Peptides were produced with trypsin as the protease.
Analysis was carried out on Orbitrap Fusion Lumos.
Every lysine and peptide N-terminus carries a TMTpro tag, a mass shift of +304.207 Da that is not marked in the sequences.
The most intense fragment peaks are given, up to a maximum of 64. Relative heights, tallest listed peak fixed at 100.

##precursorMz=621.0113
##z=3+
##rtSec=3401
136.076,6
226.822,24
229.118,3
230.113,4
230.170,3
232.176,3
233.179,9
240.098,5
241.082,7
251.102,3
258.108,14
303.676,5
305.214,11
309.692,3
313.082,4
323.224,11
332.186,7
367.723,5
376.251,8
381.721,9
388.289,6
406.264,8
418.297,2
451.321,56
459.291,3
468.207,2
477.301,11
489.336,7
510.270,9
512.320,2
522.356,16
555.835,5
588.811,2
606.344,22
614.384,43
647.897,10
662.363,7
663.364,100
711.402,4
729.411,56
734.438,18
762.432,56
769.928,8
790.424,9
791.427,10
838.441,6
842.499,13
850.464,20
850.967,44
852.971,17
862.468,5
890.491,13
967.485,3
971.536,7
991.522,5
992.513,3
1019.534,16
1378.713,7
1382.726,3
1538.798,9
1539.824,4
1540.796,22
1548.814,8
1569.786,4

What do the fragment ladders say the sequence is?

Precursor m/z 621.0113 at 3+ works out to 1860.012 Da neutral mass.

y ladder (C-terminus first), start = water + proton (19.018):
y1 451.321: +432.303 = K(+304.21)
y2 614.384: +163.063 = Y
y3 729.411: +115.027 = D
y4 842.499: +113.088 = L/I
y5 971.536: +129.037 = E
Going from the last y ion to the whole peptide (MH+): 889.48 = an unresolved gap

b series, read from the N-terminus, beginning at a proton (1.007):
b1 406.264: +405.257 = T with the terminal +304.21
b2 477.301: +71.037 = A
b3 606.344: +129.043 = E
b4 663.364: +57.020 = G
b5 762.432: +99.068 = V
b6 890.491: +128.059 = Q
b7 1019.534: +129.043 = E

So the match is TAEGVQEIDYK, and its mass works out to 1860.013 Da. These steps cannot tell L from I.

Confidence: firm, 99%
Fragment matches: 136.076: Imm-Y; 229.118: int ID; 230.113: int QE-CO; 240.098: int QE-H2O; 258.108: int QE; 305.214: intact tag; 406.264: b(1); 451.321: y(1); 459.291: b(2)-H2O; 477.301: b(2); 606.344: b(3); 614.384: y(2); 663.364: b(4); 711.402: y(3)-H2O; 729.411: y(3); 734.438: a(5); 762.432: b(5); 842.499: y(4); 890.491: b(6); 971.536: y(5); 1019.534: b(7)